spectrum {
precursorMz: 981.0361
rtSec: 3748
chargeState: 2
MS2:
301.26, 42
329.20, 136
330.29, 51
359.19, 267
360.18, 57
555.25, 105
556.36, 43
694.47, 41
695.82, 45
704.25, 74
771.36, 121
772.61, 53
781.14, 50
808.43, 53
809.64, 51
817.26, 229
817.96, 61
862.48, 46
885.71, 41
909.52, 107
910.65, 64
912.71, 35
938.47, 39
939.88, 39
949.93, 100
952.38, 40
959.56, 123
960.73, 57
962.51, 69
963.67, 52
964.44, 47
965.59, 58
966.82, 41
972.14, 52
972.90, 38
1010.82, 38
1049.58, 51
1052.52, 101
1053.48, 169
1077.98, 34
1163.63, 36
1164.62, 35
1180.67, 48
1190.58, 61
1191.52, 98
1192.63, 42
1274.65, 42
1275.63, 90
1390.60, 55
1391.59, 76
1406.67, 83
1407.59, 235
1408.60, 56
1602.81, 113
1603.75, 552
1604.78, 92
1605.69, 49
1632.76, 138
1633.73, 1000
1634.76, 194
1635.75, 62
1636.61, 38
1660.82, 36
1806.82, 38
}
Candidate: (+229.16)-VPEPEQPALPSLDPSR 90%
Modifications: a TMT 6/10/11-plex tag on the N-terminus; Share of listed intensity explained: 31%; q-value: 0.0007; From protein: Protein phosphatase 1 regulatory subunit 12C (Ppp1r12c, Q3UMT1); Location: 578-593; Protein's organism: Mus musculus; Precursor neutral mass: 1960.058 Da; Residues the ladder does not order: P2-E3, P4-E5, P7-L9, P10-D13, P14-R16
Fragment annotation: y3 at 359.19, y7 at 771.36, y10 at 1052.52, y11 at 1180.67, y13 at 1406.67, y15 at 1632.76, y15++ at 817.26, b1 at 329.20, b3 at 555.25, b6 at 909.52, b9 at 1190.58, b13 at 1602.81, y9-NH3 at 938.47, y11-NH3 at 1163.63, a1 at 301.26, a8 at 1049.58, precursor-H2O++ at 972.14, y3 iso1 at 360.18, b3 iso1 at 556.36, b6 iso1 at 910.65

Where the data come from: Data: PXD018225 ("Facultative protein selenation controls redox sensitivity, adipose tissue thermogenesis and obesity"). This one is from Mus musculus. Cleavage enzyme: trypsin. Mass spectrometer: LTQ Orbitrap Velos. Fragmentation method: CID. MS2 resolution: low (0.5 m/z tolerance).